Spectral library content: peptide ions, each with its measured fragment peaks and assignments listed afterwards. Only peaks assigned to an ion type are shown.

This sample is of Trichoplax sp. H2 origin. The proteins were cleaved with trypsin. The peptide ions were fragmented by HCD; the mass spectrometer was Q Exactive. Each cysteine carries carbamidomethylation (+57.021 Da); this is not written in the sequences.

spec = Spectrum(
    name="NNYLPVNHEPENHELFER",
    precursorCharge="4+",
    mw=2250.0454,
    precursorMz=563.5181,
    peakList=[(169.134, 26, "internal-PV-CO"), (175.119, 41, "y1+"), (197.128, 14, "internal-PV"), (212.065, 23, "b2-NH3+"), (229.093, 32, "b2+"), (249.099, 10, "internal-HE-H2O"), (252.109, 9, "internal-NH"), (261.157, 7, "internal-LF"), (267.109, 11, "internal-HE"), (311.171, 7, "internal-PVN"), (375.128, 7, "b3-NH3+"), (381.151, 9, "internal-NHE"), (392.159, 24, "b3+"), (415.710, 30, "y6++"), (577.271, 51, "y9-NH3++"), (582.943, 100, "y14+++"), (585.777, 44, "y9++"), (641.300, 14, "y10-H2O++"), (693.357, 28, "y5+"), (718.830, 10, "y11++"), (775.855, 22, "y12++"), (776.356, 27, "y12++ M+1"), (873.905, 22, "y14++"), (1170.554, 50, "y9+")]
)
Estimated probability: 99%

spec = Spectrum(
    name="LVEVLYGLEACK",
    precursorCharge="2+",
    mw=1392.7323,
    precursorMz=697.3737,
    peakList=[(102.055, 5, "immonium E"), (129.102, 15, "y1-H2O+"), (130.086, 6, "y1-NH3+"), (136.075, 22, "immonium Y"), (147.113, 7, "y1+"), (185.165, 100, "a2+"), (186.170, 4, "a2+ M+1"), (201.124, 22, "internal-VE-CO"), (213.160, 62, "b2+"), (229.118, 22, "internal-VE"), (307.143, 15, "y2+"), (324.191, 6, "b3-H2O+"), (328.185, 6, "internal-VEV"), (342.202, 55, "b3+"), (378.180, 18, "y3+"), (413.277, 7, "a4+"), (420.701, 4, "y7++"), (441.270, 22, "b4+"), (507.225, 5, "y4+"), (620.302, 4, "y5+"), (677.326, 28, "y6+"), (840.387, 42, "y7+"), (953.477, 34, "y8+"), (1052.526, 15, "y9+"), (1181.575, 17, "y10+")]
)
Estimated probability: 99%

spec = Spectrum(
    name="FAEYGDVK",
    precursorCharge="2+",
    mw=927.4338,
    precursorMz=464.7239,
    peakList=[(72.081, 24, "immonium V"), (84.045, 6, "immonium E-H2O"), (84.081, 16, "immonium K-NH3"), (88.040, 2, "immonium D"), (102.055, 4, "immonium E"), (120.081, 100, "immonium F"), (129.102, 22, "y1-H2O+"), (130.086, 10, "y1-NH3+"), (136.076, 21, "immonium Y"), (147.113, 14, "y1+"), (173.091, 1, "internal-AE-CO"), (191.118, 30, "a2+"), (201.087, 1, "internal-AE"), (219.112, 15, "b2+"), (228.170, 1, "y2-H2O+"), (246.181, 17, "y2+"), (336.117, 1, "internal-YGD"), (418.231, 1, "y4+"), (581.292, 5, "y5+"), (710.336, 6, "y6+")]
)
Estimated probability: 99%

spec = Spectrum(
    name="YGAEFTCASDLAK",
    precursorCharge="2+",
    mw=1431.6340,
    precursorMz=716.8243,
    peakList=[(101.071, 9, "internal-GA-CO"), (120.081, 27, "immonium F"), (129.065, 11, "internal-GA"), (129.102, 57, "y1-H2O+"), (130.086, 10, "y1-NH3+"), (136.076, 100, "immonium Y"), (147.113, 36, "y1+"), (193.096, 6, "a2+"), (201.086, 21, "internal-AE"), (218.148, 10, "y2+"), (221.091, 84, "b2+"), (292.129, 55, "b3+"), (393.177, 7, "a4+"), (421.171, 13, "b4+"), (533.291, 9, "y5+"), (604.330, 21, "y6+"), (764.365, 44, "y7+"), (1012.473, 54, "y9+"), (1141.517, 25, "y10+"), (1212.544, 8, "y11+"), (1269.575, 13, "y12+")]
)
Estimated probability: 99%

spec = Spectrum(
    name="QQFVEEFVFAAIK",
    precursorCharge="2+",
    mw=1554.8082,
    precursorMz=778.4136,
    peakList=[(120.081, 100, "immonium F"), (129.102, 34, "y1-H2O+"), (130.086, 8, "y1-NH3+"), (147.112, 36, "y1+"), (229.118, 4, "internal-VE"), (239.112, 21, "b2-H2O+"), (240.097, 32, "b2-NH3+"), (257.124, 9, "b2+"), (260.196, 17, "y2+"), (331.235, 7, "y3+"), (386.179, 4, "b3-H2O+"), (387.165, 52, "b3-NH3+"), (402.270, 22, "y4+"), (404.194, 5, "b3+"), (486.231, 15, "b4-NH3+"), (549.339, 20, "y5+"), (648.405, 8, "y6+"), (769.400, 26, "precursor-H2O++"), (795.478, 15, "y7+"), (924.527, 9, "y8+"), (1053.562, 36, "y9+"), (1152.628, 15, "y10+"), (1299.695, 9, "y11+")]
)
Estimated probability: 99%